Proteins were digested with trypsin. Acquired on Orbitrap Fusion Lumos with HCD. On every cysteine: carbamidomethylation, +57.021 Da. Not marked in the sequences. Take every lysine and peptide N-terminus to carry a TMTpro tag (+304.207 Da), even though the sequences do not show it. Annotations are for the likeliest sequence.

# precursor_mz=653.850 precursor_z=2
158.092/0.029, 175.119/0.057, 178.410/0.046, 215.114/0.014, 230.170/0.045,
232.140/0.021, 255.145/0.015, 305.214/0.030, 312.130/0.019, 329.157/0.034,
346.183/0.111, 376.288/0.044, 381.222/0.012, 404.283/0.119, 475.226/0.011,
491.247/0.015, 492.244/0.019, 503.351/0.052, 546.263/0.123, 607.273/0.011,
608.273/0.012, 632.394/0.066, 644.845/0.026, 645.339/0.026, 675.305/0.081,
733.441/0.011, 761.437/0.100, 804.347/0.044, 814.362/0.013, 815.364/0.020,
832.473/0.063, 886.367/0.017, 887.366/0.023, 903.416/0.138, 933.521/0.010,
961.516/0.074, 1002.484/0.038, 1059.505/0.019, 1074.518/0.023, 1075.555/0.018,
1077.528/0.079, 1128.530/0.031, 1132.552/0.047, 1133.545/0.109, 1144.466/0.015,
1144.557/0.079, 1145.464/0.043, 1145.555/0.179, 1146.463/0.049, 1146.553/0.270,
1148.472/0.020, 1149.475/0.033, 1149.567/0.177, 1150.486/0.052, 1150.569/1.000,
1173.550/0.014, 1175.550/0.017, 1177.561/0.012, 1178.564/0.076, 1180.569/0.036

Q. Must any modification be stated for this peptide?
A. Nope.

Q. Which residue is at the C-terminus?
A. Arginine (R)

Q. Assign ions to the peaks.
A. 175.119 (y1 +R) | 232.140 (y2 +G) | 346.183 (y3 +N) | 475.226 (y4 +E) | 546.263 (y5 +A) | 675.305 (y6 +E) | 804.347 (y7 +E) | 903.416 (y8 +V) | 404.283 (b1 +V) | 503.351 (b2 +V) | 632.394 (b3 +E) | 761.437 (b4 +E) | 832.473 (b5 +A) | 961.516 (b6 +E) | 1075.555 (b7 +N) | 158.092 (y1-NH3) | 215.114 (y2-NH3) | 329.157 (y3-NH3) | 376.288 (a1) | 733.441 (a4) | 933.521 (a6) | 644.845 (p-H2O++) | 645.339 (p-NH3++) | 305.214 (cleaved tag)

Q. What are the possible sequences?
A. VVEEAENGR
ID confidence: very high, 99%

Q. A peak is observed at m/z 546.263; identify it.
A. m/z 546.263, ion y5, the last 5 residues (AENGR), charge 1+.

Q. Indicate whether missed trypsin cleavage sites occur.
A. Missed sites: 0.